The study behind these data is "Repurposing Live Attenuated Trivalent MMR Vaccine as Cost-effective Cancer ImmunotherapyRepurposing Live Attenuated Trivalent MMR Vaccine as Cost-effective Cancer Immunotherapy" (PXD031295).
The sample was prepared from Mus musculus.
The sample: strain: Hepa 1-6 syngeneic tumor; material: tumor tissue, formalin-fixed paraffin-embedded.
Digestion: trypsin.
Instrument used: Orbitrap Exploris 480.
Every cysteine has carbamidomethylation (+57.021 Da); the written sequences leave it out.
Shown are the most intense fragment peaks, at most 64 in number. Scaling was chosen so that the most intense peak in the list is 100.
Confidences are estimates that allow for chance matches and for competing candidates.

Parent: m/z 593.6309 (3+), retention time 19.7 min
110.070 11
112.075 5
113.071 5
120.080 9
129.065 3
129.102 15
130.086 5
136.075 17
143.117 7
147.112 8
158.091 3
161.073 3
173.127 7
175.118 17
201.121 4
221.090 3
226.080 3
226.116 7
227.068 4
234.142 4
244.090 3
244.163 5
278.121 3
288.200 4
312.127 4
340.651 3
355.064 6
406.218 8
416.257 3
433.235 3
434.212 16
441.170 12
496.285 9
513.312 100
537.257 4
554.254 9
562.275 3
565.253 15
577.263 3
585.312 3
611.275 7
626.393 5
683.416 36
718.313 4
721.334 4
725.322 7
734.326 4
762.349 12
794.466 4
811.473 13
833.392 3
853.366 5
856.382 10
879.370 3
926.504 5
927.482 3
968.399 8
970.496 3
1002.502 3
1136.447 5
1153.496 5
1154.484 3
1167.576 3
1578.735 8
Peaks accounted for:
y1+: 175.118
y2+: 288.200
y3+: 416.257
y4+: 513.312
y5+: 626.393
y6+: 683.416
y7+: 811.473
y8+: 926.504
b3+: 312.127
b4+: 441.170
b4++: 221.090
b5+: 554.254
b6+: 611.275
b7+: 725.322
b8+: 853.366
b9+: 968.399
b11+: 1153.496
y1-NH3+: 158.091
y4-NH3+: 496.285
b11-NH3+: 1136.447
int PQ: 226.116
int QD: 244.090
imm(H): 110.070
Suggested sequence: SSHELGNQDQGIPQLR - firm
Modifications: none
Molecular formula: C73H119N25O27
Calculated monoisotopic mass: 1777.8707 Da
Share of listed intensity explained: 54%
Bond coverage: 13 of 15
Species: Mus musculus
Observed mass: 1777.871 Da
Order not shown by the fragments: S1-H3